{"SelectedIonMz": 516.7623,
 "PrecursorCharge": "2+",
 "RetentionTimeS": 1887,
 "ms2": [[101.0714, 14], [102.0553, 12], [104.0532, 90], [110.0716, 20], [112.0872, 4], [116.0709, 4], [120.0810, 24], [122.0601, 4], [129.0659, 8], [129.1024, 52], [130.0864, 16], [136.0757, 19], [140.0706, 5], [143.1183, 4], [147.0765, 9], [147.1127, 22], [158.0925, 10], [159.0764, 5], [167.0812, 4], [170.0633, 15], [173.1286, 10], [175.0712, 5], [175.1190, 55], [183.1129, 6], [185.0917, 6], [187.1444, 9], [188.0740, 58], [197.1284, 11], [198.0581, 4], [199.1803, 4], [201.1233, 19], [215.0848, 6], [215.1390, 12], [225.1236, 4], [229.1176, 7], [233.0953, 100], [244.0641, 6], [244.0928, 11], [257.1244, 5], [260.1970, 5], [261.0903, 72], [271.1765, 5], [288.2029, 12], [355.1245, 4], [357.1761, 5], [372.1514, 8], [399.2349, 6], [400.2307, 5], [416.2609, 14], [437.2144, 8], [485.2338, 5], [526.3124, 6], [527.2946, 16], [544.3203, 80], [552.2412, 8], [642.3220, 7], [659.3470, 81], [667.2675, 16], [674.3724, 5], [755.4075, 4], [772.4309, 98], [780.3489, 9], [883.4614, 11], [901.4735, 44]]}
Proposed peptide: MEIDQQLR
Match confidence: confident, 99%
Also possible: none close
Calculated monoisotopic mass: 1031.5070 Da
Mass error: +3.0 ppm
Cleavages seen: 7 of 7
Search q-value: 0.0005
Source protein: Fragile X messenger ribonucleoprotein 1 homolog (Fmr1, Q9NFU0)
Residues: 377-384
Measured neutral mass: 1031.510 Da
Fragment assignments:
  175.1190 y_1 +R
  288.2029 y_2 +L
  416.2609 y_3 +Q
  544.3203 y_4 +Q
  659.3470 y_5 +D
  772.4309 y_6 +I
  901.4735 y_7 +E
  261.0903 b_2 +ME
  158.0925 y_1-NH3
  271.1765 y_2-NH3
  399.2349 y_3-NH3
  526.3124 y_4-H2O
  527.2946 y_4-NH3
  642.3220 y_5-NH3
  755.4075 y_6-NH3
  883.4614 y_7-H2O
  233.0953 a_2
  201.1233 internal ID-CO
  229.1176 internal ID
  244.0928 internal DQ
  257.1244 internal QQ
  357.1761 internal IDQ
  372.1514 internal DQQ
  485.2338 internal IDQQ
  101.0714 imm Q
  102.0553 imm E
  104.0532 imm M
  112.0872 imm R-NH3

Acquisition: Organism: Drosophila melanogaster. The study asks how piRNA precursors from dual-strand clusters in Drosophila ovaries are exported from the nucleus, and identifies Bootlegger and Nxf3 as required factors. Nxf3 was immunoprecipitated from wild-type ovaries and its co-purifying proteins were identified by mass spectrometry. Recorded for this sample: strain: w1118; material: ovary; genotype: wild type (control); time: 3-5 days old; treatment: Nxf3 immunoprecipitation; extract: anti-Nxf3 immunoprecipitate, on-bead trypsin digest. Protease for the digest: trypsin. Fragmentation was carried out by HCD, with Q Exactive HF as the instrument.